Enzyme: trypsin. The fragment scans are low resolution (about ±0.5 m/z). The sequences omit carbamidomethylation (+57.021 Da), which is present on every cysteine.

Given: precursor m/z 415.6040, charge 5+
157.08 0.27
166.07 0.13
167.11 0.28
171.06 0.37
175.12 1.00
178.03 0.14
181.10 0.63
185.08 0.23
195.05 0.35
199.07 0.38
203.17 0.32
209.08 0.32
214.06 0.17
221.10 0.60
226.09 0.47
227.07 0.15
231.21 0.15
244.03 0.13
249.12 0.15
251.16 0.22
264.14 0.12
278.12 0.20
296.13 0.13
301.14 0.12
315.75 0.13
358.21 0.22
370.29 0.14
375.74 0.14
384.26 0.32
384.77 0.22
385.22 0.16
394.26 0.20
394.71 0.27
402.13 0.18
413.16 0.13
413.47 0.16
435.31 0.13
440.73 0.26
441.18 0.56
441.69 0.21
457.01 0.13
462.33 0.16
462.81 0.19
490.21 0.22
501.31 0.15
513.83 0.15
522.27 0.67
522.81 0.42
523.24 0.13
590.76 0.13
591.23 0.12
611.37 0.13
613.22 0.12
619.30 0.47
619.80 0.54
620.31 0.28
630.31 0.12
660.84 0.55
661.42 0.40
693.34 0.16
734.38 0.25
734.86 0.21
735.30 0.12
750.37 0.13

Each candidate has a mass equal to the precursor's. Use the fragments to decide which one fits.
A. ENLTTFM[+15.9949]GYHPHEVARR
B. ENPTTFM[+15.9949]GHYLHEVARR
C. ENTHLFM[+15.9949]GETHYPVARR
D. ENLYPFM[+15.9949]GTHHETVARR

B

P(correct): 0.99
Explained peaks: 175.12 -> y(1) | 226.09 -> b(2)-H2O | 244.03 -> b(2) | 384.26 -> y(3)-H2O or y(6)^2 | 402.13 -> y(3) | 501.31 -> y(4) | 522.27 -> y(8)^2 | 590.76 -> y(9)^2 | 619.80 -> y(10)^2 | 630.31 -> y(5)